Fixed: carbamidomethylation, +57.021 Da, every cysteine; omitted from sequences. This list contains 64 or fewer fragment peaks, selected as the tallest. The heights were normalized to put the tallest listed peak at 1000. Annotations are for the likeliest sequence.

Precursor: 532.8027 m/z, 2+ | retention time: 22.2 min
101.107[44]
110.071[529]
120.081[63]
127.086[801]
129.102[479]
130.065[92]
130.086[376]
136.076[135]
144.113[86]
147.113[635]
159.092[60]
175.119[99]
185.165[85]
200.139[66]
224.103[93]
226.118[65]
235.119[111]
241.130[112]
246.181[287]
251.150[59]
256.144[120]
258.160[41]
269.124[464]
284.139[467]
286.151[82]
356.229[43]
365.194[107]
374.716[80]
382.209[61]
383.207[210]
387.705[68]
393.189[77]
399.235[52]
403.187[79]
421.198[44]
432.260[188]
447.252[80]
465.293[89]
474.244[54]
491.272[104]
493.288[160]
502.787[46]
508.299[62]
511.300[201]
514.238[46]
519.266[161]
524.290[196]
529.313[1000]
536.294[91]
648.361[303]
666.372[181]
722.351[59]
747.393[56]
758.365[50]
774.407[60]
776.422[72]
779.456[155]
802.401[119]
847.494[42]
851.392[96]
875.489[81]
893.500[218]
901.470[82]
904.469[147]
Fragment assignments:
m/z 147.113: y1
m/z 246.181: y2
m/z 432.260: y3
m/z 529.313: y4
m/z 666.372: y5
m/z 779.456: y6
m/z 893.500: y7
m/z 447.252: y7^2+
m/z 286.151: b2
m/z 399.235: b3
m/z 536.294: b4
m/z 129.102: y1-H2O
m/z 130.086: y1-NH3
m/z 511.300: y4-H2O
m/z 269.124: b2-NH3
m/z 382.209: b3-NH3
m/z 519.266: b4-NH3
m/z 802.401: b6-NH3
m/z 901.470: b7-NH3
m/z 144.113: a1
m/z 508.299: a4
m/z 524.290: parent-NH3^2+
m/z 235.119: internal HP
m/z 251.150: internal IH
m/z 256.144: internal PW-CO
m/z 284.139: internal PW
m/z 365.194: internal NIH
m/z 383.207: internal PWV
m/z 421.198: internal HPW
m/z 101.107: Imm-K
m/z 110.071: Imm-H
m/z 159.092: Imm-W
Peptide matches:
* [Carbamyl]-KNIHPWVK [very high]
PTMs: carbamylation on the N-terminus | Molecular formula: C50H77N15O11 | Calculated mass: 1063.5927 Da | Precursor mass error: -1.7 ppm | Protein match: Carbamoyl-phosphate synthase [ammonia], mitochondrial (CPS1, P31327) | Residues: 935-942 | Species: Homo sapiens | Precursor neutral mass: 1063.591 Da | Residues the ladder does not order: none

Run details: The sample originates from Homo sapiens. Cleavage enzyme: trypsin. The fragmentation method was HCD.